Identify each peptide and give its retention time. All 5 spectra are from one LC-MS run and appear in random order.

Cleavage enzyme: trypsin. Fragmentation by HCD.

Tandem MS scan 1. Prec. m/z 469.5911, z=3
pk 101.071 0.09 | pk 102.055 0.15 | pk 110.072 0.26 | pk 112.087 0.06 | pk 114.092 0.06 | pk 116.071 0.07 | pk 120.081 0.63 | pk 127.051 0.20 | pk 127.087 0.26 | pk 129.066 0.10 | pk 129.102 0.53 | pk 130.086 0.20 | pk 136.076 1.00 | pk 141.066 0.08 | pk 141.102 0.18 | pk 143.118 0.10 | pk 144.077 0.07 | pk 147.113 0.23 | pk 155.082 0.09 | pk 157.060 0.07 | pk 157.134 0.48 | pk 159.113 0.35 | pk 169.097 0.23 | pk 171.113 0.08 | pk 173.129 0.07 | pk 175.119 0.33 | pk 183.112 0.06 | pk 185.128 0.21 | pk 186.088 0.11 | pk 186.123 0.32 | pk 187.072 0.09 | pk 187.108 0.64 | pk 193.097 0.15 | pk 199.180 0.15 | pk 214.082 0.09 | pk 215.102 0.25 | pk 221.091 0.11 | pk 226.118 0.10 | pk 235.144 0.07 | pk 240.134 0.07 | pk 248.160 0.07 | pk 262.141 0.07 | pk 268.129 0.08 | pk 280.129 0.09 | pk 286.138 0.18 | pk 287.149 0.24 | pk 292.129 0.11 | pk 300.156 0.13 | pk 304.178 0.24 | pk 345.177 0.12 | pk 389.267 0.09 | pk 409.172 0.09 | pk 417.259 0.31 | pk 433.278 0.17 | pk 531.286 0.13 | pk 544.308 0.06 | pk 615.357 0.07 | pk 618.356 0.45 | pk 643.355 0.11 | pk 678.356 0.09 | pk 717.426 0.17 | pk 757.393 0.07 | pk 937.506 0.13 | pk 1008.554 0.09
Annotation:
147.11 y(1)
248.16 y(2)
433.28 y(3)
618.36 y(5)
717.43 y(6)
937.51 y(8)
1008.55 y(9)
185.13 b(2)
300.16 b(3)
129.10 y(1)-H2O
130.09 y(1)-NH3
116.07 y(2)-NH3(2+)
544.31 y(4)-NH3
157.13 a(2)
286.14 internal-ADV
292.13 internal-AGY
101.07 imm. Q
136.08 imm. Y
Top hit: LADVAGYVGQK(+57.02)TK (confidence 0.90)
Recorded at 20.7 min

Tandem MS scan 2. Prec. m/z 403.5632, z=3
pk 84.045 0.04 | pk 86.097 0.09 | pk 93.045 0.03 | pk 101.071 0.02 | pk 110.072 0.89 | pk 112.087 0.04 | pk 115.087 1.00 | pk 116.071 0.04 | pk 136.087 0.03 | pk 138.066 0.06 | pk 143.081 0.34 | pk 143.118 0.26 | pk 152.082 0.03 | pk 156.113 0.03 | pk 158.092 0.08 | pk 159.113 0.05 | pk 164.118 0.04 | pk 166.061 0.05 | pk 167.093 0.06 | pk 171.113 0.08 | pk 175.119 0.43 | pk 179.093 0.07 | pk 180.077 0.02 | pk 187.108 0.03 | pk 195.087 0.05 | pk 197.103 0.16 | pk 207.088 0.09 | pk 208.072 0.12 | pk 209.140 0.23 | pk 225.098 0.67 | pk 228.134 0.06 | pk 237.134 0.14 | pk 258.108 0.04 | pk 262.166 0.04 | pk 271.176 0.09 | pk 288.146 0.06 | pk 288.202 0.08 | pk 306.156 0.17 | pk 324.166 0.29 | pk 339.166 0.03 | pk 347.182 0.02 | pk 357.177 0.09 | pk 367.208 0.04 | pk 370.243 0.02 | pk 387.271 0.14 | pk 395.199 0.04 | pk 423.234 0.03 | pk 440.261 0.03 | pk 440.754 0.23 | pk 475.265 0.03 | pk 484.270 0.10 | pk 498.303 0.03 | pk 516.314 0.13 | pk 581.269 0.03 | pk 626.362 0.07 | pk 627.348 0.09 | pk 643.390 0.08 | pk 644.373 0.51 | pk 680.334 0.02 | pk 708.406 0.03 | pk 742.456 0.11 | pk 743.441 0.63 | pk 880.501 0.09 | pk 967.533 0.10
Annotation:
175.12 y(1)
288.20 y(2)
387.27 y(3)
516.31 y(4)
644.37 y(5)
743.44 y(6)
880.50 y(7)
440.75 y(7)(2+)
967.53 y(8)
484.27 y(8)(2+)
143.08 b(2)
158.09 y(1)-NH3
271.18 y(2)-NH3
370.24 y(3)-NH3
498.30 y(4)-H2O
627.35 y(5)-NH3
475.27 y(8)-H2O(2+)
115.09 a(2)
143.12 internal-AV-CO
159.11 internal-VS-CO
171.11 internal-AV
187.11 internal-VS
197.10 internal-SH-CO
207.09 internal-SH-H2O
209.14 internal-HV-CO
225.10 internal-SH
228.13 internal-VQ
237.13 internal-HV
258.11 internal-QQ(+0.98)
306.16 internal-VSH-H2O
324.17 internal-VSH
357.18 internal-VQQ(+0.98)
423.23 internal-VSHV
84.05 imm. Q-NH3
86.10 imm. L/I
101.07 imm. Q
110.07 imm. H
112.09 imm. R-NH3
Top hit: AAVSHVQQ(+0.98)VLR (confidence 0.99)
Recorded at 18.7 min

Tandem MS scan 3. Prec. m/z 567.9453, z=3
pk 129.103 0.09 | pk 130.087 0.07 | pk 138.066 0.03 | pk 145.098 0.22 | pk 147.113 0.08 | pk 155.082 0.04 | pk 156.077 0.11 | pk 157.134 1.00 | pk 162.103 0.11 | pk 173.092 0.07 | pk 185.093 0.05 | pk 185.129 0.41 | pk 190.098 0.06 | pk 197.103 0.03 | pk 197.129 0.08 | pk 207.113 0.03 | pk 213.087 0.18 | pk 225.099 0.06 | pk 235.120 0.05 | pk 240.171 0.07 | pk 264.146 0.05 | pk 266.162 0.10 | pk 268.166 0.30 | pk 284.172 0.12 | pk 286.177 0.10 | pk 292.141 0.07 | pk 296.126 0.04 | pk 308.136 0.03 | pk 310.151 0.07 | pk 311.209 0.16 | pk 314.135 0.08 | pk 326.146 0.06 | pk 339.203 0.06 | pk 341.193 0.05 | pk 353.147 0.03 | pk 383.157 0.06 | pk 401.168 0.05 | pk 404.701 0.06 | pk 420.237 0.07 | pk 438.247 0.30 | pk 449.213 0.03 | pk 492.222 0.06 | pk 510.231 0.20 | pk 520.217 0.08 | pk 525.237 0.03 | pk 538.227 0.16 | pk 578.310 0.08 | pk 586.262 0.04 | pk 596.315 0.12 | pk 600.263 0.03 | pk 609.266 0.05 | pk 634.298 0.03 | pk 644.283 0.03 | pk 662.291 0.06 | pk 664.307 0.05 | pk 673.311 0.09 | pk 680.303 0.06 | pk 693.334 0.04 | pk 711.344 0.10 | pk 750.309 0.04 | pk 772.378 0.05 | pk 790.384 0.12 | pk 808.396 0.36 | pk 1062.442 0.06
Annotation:
147.11 y(1)
284.17 y(2)
341.19 y(3)
438.25 y(4)
596.32 y(6)
711.34 y(7)
808.40 y(8)
404.70 y(8)(2+)
673.31 y(13)(2+)
185.13 b(2)
286.18 b(3)
129.10 y(1)-H2O
130.09 y(1)-NH3
266.16 y(2)-H2O
420.24 y(4)-H2O
578.31 y(6)-H2O
693.33 y(7)-H2O
790.38 y(8)-H2O
664.31 y(13)-H2O(2+)
268.17 b(3)-H2O
339.20 b(4)-H2O
157.13 a(2)
145.10 internal-TA-CO
155.08 internal-PG
173.09 internal-TA
185.09 internal-PD-CO
197.10 internal-SH-CO
213.09 internal-PD
225.10 internal-SH
235.12 internal-HP
292.14 internal-PGH
296.13 internal-PDT-H2O
308.14 internal-TSH-H2O
314.14 internal-PDT
326.15 internal-TSH
401.17 internal-PDTS
538.23 internal-PDTSH
Top hit: ALTAPDTSHPN(+0.98)GTPGHK (confidence 0.99)
Recorded at 13.9 min

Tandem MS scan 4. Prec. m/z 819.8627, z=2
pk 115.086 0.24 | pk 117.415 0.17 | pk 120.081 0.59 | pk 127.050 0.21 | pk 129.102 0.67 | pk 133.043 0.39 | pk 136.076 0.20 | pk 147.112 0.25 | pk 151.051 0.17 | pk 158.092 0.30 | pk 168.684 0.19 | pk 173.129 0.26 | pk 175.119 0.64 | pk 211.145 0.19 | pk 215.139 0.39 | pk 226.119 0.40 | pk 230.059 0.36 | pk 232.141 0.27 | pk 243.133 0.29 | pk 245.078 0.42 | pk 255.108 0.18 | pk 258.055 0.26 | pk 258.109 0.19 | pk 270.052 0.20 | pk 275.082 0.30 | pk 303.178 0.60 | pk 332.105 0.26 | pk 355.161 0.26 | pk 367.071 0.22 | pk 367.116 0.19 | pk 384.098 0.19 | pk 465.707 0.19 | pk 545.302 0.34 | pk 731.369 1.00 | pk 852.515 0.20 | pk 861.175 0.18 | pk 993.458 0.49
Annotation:
175.12 y(1)
232.14 y(2)
303.18 y(3)
545.30 y(5)
731.37 y(7)
993.46 y(9)
275.08 b(2)
332.11 b(3)
158.09 y(1)-NH3
258.06 b(2)-NH3
133.04 a(1)
215.14 internal-EL-CO
243.13 internal-EL
258.11 internal-EAG
120.08 imm. F
Top hit: C(+57.02)NGNTVFDGELEAGR (confidence 0.99)
Recorded at 34.1 min

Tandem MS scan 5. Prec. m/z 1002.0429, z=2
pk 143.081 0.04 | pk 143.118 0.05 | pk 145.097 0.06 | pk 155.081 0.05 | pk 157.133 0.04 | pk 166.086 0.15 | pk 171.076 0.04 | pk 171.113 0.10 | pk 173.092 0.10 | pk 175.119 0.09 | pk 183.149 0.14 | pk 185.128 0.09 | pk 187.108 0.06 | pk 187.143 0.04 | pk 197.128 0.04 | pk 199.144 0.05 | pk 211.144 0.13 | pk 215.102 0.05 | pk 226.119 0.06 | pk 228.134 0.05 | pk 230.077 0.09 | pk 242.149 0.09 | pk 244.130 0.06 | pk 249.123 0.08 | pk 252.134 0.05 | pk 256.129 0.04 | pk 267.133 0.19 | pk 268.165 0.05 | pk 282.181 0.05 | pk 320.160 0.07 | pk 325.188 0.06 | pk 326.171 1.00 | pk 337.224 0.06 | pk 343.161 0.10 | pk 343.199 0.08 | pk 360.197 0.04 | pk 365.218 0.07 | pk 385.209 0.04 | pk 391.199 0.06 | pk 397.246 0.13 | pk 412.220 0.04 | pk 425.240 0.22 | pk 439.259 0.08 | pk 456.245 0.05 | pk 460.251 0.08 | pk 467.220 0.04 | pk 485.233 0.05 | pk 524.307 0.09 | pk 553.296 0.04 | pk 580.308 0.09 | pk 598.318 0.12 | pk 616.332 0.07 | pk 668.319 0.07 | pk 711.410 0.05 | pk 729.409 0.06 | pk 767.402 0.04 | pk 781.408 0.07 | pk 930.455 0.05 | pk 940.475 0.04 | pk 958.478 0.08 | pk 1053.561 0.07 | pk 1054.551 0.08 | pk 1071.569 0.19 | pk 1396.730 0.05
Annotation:
166.09 y(1)
267.13 y(2)
185.13 b(2)
242.15 b(3)
343.20 b(4)
616.33 b(7)
729.41 b(8)
958.48 b(10)
1071.57 b(11)
1396.73 b(14)
249.12 y(2)-H2O
320.16 y(3)-H2O
391.20 y(4)-H2O
325.19 b(4)-H2O
412.22 b(5)-H2O
598.32 b(7)-H2O
711.41 b(8)-H2O
940.48 b(10)-H2O
1053.56 b(11)-H2O
1054.55 b(11)-NH3
157.13 a(2)
226.12 internal-AAT-H2O
244.13 internal-AAT
326.17 internal-DLP
343.16 internal-IND
385.21 internal-DVVA
425.24 internal-PLDV
456.25 internal-INDL
524.31 internal-PLDVV
Top hit: LAGTSSVINDLPLDVVAATF (confidence 0.99)
Recorded at 74.6 min